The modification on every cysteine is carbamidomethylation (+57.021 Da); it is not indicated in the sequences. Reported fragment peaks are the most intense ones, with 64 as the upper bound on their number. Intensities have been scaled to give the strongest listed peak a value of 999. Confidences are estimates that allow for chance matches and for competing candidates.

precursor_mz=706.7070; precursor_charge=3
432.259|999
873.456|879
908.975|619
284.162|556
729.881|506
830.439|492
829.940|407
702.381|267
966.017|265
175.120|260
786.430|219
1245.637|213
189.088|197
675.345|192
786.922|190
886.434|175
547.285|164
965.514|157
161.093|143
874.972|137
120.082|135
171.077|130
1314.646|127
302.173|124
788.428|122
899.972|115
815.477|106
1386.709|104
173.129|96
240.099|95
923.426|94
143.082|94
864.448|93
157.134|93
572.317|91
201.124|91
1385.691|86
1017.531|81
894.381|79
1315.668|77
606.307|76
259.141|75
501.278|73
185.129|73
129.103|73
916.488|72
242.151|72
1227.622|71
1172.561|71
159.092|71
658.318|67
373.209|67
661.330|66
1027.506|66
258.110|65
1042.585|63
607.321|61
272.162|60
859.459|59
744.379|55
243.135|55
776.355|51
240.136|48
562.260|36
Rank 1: TSLASSIGRPMTGAIQDGVTR (confidence 99%)
Modifications: none
Error: +4.4 ppm
Residues the ladder does not order: T1-S2, G8-R9, P10-M11, G18-T20
Peak labels: y1 = 175.120, y4 = 432.259, y5 = 547.285, y6 = 675.345, y7 = 788.428, y8 = 859.459, y9 = 916.488, y10 = 1017.531, y12 = 1245.637, y14++ = 729.881, y15++ = 786.430, y16++ = 829.940, y17++ = 873.456, y18++ = 908.975, y19++ = 965.514, b2 = 189.088, b3 = 302.173, b4 = 373.209, y2-NH3 = 259.141, y6-NH3 = 658.318, y12-H2O = 1227.622, y17-H2O++ = 864.448, y18-H2O++ = 899.972, b2-H2O = 171.077, b3-H2O = 284.162, a2 = 161.093, int(LA-CO) = 157.134, int(SL-CO) = 173.129, int(LA) = 185.129, int(SL) = 201.124, int(IQ) = 242.151, int(SLA) = 272.162, y16++ iso1 = 830.439, y19++ iso1 = 966.017

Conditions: Sample species: Homo sapiens. The digestion used trypsin. Tandem mass spectra were obtained by HCD.